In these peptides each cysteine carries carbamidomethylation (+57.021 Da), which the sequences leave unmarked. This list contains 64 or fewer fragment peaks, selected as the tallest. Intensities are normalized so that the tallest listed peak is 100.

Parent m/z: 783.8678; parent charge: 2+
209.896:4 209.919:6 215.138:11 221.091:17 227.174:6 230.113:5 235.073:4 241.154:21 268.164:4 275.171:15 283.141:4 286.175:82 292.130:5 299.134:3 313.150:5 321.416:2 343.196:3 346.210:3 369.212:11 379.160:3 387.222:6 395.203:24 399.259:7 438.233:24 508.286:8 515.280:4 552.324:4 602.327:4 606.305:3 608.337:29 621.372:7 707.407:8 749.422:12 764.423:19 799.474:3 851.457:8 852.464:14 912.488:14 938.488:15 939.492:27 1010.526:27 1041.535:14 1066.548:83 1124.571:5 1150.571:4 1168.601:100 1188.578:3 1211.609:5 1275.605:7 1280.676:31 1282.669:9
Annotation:
395.20  y3 +GYR
508.29  y4 +I
621.37  y5 +L
749.42  y6 +Q
912.49  y7 +Y
1041.54  y8 +E
1188.58  y9 +M[+15.9949]
1275.61  y10 +S
221.09  b2 +GY
292.13  b3 +A
379.16  b4 +S
1124.57  y9-CH4SO
1211.61  y10-CH4SO
Proposed peptide: GYASM[+15.9949]EYQLIGYR
Conf.: 0.99
PTMs: oxidation on M5
Mass error: +1.7 ppm
Share of listed intensity explained: 17%
Bond coverage: 9 of 12
From protein: Elongation factor 4 (lepA, B1XK44)
Location: 470-482
Precursor neutral mass: 1565.721 Da
Order taken from the database: G1-Y2, G11-R13

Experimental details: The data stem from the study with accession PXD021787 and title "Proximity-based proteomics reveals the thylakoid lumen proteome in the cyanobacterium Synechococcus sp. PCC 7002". Species listed for the study: Synechococcus sp. and Picosynechococcus sp. PCC 7002. Conditions of this sample: strain: PCC 7002; material: cells; medium: A+ medium, 37 °C, continuous light; treatment: biotin-phenol 2.5 mM 30 min then H2O2 10 mM 1 min (APEX2 labelling); extract: streptavidin enrichment of biotinylated proteins, on-bead trypsin digest. Peptides were generated by digestion with trypsin. Measurements were performed with Q Exactive HF-X as the instrument. Charge deconvolution was applied to those fragments whose charge was readable.